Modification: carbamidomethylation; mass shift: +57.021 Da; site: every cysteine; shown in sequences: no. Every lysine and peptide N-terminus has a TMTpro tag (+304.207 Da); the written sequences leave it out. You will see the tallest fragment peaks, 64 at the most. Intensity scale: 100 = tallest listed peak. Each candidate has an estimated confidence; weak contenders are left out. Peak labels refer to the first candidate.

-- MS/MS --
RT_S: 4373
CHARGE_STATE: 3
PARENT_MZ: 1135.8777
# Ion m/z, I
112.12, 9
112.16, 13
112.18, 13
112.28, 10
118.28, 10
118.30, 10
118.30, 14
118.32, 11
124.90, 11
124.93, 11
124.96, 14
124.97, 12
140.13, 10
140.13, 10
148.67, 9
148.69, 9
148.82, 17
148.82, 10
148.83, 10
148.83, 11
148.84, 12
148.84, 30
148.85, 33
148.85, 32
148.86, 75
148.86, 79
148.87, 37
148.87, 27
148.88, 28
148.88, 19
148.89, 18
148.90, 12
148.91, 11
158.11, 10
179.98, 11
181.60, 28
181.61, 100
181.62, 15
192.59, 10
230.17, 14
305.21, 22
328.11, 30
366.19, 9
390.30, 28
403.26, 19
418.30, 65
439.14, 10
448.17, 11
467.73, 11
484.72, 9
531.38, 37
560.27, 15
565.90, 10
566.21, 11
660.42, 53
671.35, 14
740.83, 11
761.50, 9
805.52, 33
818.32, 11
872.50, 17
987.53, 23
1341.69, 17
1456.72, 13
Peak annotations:
- intact tag, 305.21
- internal PDD, 328.11
- a1, 390.30
- y4(2+), 403.26
- b1, 418.30
- b2, 531.38
- b3, 660.42
- y8(2+), 671.35
- y4, 805.52
- b5, 872.50
- b6, 987.53
- y8, 1341.69
- y9, 1456.72
Top hit: ILEPDDFLDDLDDEDYEEDTPKR, probable
Modifications: only the fixed ones | Monoisotopic mass: 3404.6281 Da | Intensity explained: 28% | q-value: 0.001 | Protein: Zinc finger protein ubi-d4 (DPF2, Q92785) | Neutral mass: 3404.611 Da | Residues the ladder does not order: P4-D5, F7-E14, Y16-D19, T20-R23

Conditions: Species sampled: Homo sapiens. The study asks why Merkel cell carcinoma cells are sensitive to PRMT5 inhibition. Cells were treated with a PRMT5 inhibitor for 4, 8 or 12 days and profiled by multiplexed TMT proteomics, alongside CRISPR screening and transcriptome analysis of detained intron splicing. Conditions of this sample: material: Merkel cell carcinoma cells. Proteolysis was carried out with trypsin. The spectra come from Orbitrap Eclipse, and fragmentation was by HCD.